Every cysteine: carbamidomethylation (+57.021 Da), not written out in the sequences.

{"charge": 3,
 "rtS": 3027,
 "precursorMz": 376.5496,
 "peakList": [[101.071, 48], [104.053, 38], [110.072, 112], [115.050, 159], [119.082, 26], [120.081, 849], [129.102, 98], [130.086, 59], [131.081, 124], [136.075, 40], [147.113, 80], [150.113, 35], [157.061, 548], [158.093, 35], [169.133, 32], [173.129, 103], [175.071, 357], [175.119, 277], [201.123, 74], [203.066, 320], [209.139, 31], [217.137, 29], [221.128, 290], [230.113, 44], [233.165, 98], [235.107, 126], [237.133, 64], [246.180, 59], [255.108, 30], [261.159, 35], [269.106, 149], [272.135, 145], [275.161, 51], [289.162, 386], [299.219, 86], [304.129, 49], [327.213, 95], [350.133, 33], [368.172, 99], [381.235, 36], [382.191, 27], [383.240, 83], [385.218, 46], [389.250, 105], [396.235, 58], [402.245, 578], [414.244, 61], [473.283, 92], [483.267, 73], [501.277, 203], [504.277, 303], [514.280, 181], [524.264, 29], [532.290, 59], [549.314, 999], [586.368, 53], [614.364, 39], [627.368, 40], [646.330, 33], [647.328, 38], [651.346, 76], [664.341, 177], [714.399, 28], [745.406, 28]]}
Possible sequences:
1. RGISSIMHVK - 99%
Mods: none; Chemical formula: C48H86N16O13S; Theoretical neutral mass: 1126.6281 Da; Error: -1.0 ppm; Protein: Low-density lipoprotein receptor-related protein 2 (Lrp2, A2ARV4); Protein positions: 951-960; Observed mass: 1126.627 Da; Residues whose order the peaks leave open: R1-I3
Marked peaks: Imm-M = 104.053, Imm-H = 110.072, y1-H2O+ = 129.102, y1-NH3+ = 130.086, y1+ = 147.113, y2+ = 246.180, a3+ = 299.219, b3+ = 327.213, y3+ = 383.240, b4-H2O+ = 396.235, b4+ = 414.244, a5+ = 473.283, b5-H2O+ = 483.267, b5+ = 501.277, y4+ = 514.280, a6+ = 586.368, b6+ = 614.364, y5+ = 627.368, y6+ = 714.399, b7+ = 745.406

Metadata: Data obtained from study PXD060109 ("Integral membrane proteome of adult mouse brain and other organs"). The sample originates from Mus musculus. Recorded for this sample: genotype: wild type; material: kidney; extract: integral membrane fraction (carbonate-extracted); time: adult. The proteins were cleaved with trypsin.